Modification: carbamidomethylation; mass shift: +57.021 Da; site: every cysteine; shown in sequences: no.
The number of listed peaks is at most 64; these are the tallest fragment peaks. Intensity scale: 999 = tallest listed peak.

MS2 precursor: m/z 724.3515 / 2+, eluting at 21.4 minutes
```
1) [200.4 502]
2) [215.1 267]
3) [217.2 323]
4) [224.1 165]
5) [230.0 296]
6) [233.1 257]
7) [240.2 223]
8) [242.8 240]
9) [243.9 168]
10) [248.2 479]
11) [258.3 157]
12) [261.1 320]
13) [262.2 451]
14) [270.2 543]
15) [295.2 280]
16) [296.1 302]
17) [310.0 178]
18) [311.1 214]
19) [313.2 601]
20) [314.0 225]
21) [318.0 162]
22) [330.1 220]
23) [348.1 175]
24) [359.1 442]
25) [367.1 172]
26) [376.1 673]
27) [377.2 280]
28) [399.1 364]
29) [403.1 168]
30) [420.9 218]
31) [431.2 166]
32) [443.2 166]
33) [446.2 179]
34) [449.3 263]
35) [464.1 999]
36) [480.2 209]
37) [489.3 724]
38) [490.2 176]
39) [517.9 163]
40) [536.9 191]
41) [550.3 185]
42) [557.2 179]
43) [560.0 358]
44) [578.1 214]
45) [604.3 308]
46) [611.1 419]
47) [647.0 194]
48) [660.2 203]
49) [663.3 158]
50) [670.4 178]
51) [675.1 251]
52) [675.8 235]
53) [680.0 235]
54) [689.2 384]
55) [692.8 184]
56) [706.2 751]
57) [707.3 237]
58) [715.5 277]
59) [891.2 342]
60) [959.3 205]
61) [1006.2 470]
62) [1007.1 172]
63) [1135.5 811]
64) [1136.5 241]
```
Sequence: AKLEDSEADLNDK (confidence 99%)
Chemical formula: C59H98N16O26; Mass error: +3.2 ppm; Share of listed intensity explained: 34%; Protein match: Peptidoglycan DL-endopeptidase CwlO (cwlO, P40767); Location: 176-188; Precursor neutral mass: 1446.688 Da
Identified fragments:
mz,ion
262.2,y_2+
295.2,b_3-H2O+
296.1,b_3-NH3+
313.2,b_3+
376.1,y_3+
446.2,y_8++
489.3,y_4+
490.2,y_4+ isotope
536.9,b_10++
557.2,b_5+
604.3,y_5+
715.5,prec-H2O++
891.2,y_8+
959.3,b_9+
1006.2,y_9+
1007.1,y_9+ isotope
1135.5,y_10+
1136.5,y_10+ isotope

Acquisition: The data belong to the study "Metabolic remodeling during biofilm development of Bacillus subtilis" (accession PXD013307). Species: Bacillus subtilis subsp. subtilis NCIB 3610 = ATCC 6051 = DSM 10. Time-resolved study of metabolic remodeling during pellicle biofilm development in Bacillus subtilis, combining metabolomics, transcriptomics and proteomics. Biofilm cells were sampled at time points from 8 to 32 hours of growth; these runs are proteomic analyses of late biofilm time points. Sample details: strain: NCIB 3610; material: pellicle biofilm cells; time: 28 h. Protease used: trypsin. These are HCD spectra. Fragment m/z values are accurate only to about 0.5.